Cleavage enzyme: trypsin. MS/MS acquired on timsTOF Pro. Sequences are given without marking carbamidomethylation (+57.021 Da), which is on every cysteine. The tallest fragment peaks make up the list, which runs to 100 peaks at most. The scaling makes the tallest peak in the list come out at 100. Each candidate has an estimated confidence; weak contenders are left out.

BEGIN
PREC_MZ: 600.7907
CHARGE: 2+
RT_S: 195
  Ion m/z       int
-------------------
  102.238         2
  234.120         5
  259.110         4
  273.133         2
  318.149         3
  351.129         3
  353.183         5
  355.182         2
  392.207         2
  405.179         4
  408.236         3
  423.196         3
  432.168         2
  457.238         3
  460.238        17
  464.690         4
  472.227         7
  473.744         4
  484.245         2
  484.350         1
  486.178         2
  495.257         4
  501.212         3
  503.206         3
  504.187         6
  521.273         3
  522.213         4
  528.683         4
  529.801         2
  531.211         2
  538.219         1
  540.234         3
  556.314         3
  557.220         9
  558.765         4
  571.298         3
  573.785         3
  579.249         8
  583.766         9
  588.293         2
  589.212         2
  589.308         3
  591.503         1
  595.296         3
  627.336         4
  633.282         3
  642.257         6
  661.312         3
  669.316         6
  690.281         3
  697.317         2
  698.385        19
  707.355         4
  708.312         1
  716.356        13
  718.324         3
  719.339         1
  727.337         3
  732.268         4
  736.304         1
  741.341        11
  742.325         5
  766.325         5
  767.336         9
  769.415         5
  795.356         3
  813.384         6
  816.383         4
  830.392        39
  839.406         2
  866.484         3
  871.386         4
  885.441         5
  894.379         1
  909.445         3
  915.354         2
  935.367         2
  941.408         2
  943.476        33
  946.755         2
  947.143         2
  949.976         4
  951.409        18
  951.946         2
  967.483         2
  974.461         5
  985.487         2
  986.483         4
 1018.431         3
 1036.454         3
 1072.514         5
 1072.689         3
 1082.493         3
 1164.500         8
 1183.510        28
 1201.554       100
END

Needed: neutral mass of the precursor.
First m/z − 1.00728, then × 2: 1199.567 Da.

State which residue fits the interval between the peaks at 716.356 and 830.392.
Here the gap is 114.036, a match for asparagine (N) with its residue mass of 114.043.

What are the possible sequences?
EQINQQPSEK
Estimated confidence: 95%

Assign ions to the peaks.
830.392 = y7+ | 943.476 = y8+ | 460.238 = y4+ | 716.356 = y6+ | 741.341 = b6+ | 353.183 = b3-H2O+ | 1036.454 = b9-H2O+ | 484.245 = int. QINQ | 588.293 = y5+

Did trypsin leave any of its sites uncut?
No, none.